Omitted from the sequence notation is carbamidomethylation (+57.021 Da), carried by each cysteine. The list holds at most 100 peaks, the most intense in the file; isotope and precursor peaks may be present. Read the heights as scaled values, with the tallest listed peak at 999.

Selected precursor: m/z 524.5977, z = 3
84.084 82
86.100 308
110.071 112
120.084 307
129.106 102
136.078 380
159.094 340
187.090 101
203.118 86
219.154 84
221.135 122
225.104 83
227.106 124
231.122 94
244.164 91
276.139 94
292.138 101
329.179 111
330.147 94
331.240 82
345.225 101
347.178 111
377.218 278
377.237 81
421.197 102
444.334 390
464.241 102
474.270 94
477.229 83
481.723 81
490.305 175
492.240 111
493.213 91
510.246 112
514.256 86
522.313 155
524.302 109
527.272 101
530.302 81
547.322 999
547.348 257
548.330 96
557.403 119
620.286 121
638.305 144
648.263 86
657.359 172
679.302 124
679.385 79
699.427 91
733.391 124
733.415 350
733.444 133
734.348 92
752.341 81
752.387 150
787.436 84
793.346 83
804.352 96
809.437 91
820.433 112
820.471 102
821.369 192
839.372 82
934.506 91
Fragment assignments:
| m/z | ion |
|---|---|
| 547.32 | y5 |
| 136.08 | immonium Y |
| 159.09 | immonium W |
| 86.10 | immonium L/I |
| 120.08 | immonium F |
| 377.22 | y3 |
| 821.37 | b7-H2O |
| 490.31 | y4 |
| 638.31 | b5 |
| 733.39 | y6 |
| 620.29 | b5-H2O |
| 510.25 | b4 |
| 820.43 | y7 |
| 347.18 | b3 |
| 548.33 | y5 13C |
| 330.15 | b3-NH3 |
| 276.14 | b2 |
| 493.21 | b4-NH3 |
| 839.37 | b7 |
| 530.30 | y5-NH3 |
| 752.34 | b6 |
Top hit: QFAYQNSWGLTTR - very strong, 99%
PTMs: none
Formula: C71H102N20O21
Precursor error: +11.7 ppm
Intensity explained: 46%
Backbone bonds with an ion: 9 of 12
Protein's organism: Homo sapiens
Neutral mass: 1570.771 Da
Order not shown by the fragments: Q1-F2, T11-R13

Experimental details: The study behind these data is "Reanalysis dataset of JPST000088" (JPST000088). Sample: Homo sapiens. Proteins were cut into peptides with trypsin. Source instrument: TripleTOF 5600.